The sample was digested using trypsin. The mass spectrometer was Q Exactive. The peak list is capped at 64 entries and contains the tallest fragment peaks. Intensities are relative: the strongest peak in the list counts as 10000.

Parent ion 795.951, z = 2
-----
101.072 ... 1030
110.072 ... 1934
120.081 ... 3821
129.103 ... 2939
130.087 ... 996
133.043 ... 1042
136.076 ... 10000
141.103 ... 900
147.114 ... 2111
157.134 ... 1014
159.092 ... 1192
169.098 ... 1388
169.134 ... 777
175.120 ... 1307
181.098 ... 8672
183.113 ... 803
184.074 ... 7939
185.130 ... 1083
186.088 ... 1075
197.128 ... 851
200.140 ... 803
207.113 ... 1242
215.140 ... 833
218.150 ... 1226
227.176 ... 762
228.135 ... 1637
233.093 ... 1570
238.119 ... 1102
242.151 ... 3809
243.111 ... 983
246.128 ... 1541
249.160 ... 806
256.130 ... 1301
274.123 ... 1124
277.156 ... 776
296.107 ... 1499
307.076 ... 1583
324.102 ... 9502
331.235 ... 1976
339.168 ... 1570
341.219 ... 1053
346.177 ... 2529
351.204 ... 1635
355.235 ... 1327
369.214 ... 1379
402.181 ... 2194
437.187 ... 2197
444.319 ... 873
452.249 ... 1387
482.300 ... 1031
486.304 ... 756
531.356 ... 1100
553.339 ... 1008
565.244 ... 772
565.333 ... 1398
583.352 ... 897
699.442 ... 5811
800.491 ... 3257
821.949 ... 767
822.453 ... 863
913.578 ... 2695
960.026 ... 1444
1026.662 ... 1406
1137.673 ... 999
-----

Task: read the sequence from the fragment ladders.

The precursor at m/z 795.951, charge 2+, has a neutral mass of 1589.887 Da.

y fragments, read from the C-terminus, starting with one water and one proton (19.018):
y1 147.114: +128.096 = K
y2 218.150: +71.036 = A
y3 331.235: +113.085 = L/I
y4 444.319: +113.084 = L/I
y5 531.356: +87.037 = S
y7 699.442: +168.086 = possibly A + P (order not shown)
y8 800.491: +101.049 = T
y9 913.578: +113.087 = L/I
y10 1026.662: +113.084 = L/I
Mass difference, last y ion to MH+: 564.23 = a gap, left open

The b series is read from the N-terminus and starts from a proton (1.007):
b2 324.102: +323.095 = possibly C(+57.02) + Y (order not shown)
b3 437.187: +113.085 = L/I
b4 565.244: +128.057 = Q

The steps fix [gap 323.095]LQLLT[gap 168.086]SLLAK, where a mass stands for residues that they leave open. Any L could be I.

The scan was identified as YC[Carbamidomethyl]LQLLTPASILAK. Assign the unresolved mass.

- YC[Carbamidomethyl]: calculated 323.094, observed 323.095
- PA: calculated 168.090, observed 168.086
Total: 1589.885 Da calculated, 1589.887 Da from the precursor.

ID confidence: 99%
Explained peaks: Q immonium (101.072), y1-18 (129.103), y1-17 (130.087), C(cam) immonium (133.043), Y immonium (136.076), y1 (147.114), y2-18 (200.140), y2 (218.150), internal PAS-18 (238.119), internal PAS (256.130), a2 (296.107), b2 (324.102), y3 (331.235), y7-18(2+) (341.219), internal LQL (355.235), internal PASI (369.214), internal C[Carbamidomethyl]LQ (402.181), b3 (437.187), y4 (444.319), internal PASIL (482.300), y5 (531.356), internal PASILA (553.339), b4 (565.244), y7 (699.442), y8 (800.491), y9 (913.578), y10 (1026.662)